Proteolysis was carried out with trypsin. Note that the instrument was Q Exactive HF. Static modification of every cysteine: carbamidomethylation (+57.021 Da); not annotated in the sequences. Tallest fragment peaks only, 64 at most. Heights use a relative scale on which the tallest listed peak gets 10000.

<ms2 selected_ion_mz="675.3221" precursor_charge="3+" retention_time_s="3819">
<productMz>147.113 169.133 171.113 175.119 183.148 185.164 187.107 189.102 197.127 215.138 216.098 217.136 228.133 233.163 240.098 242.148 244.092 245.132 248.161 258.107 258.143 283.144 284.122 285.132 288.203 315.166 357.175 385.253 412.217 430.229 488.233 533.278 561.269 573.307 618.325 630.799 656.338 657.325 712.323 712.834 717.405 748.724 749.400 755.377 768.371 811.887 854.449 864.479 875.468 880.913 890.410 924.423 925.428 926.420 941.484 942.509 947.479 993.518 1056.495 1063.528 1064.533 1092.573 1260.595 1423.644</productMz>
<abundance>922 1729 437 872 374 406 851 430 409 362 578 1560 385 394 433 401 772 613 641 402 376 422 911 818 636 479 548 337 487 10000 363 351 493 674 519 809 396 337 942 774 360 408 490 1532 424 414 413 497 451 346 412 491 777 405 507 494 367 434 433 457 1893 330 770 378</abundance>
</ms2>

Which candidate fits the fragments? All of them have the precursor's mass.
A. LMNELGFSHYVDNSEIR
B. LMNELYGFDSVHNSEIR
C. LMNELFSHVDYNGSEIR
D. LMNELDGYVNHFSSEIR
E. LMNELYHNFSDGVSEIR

Select B (LMNELYGFDSVHNSEIR).

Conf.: 99%
Identified fragments: a2 = 217.136 | y6 = 755.377 | y12++ = 712.323 | y1 = 175.119 | y11++ = 630.799 | b16++ = 925.428 | y11 = 1260.595 | y2 = 288.203 | b2 = 245.132 | int NEL = 357.175 | y5 = 618.325 | y8 = 941.484 | y9 = 1056.495 | y7 = 854.449 | y15++ = 890.410 | y12 = 1423.644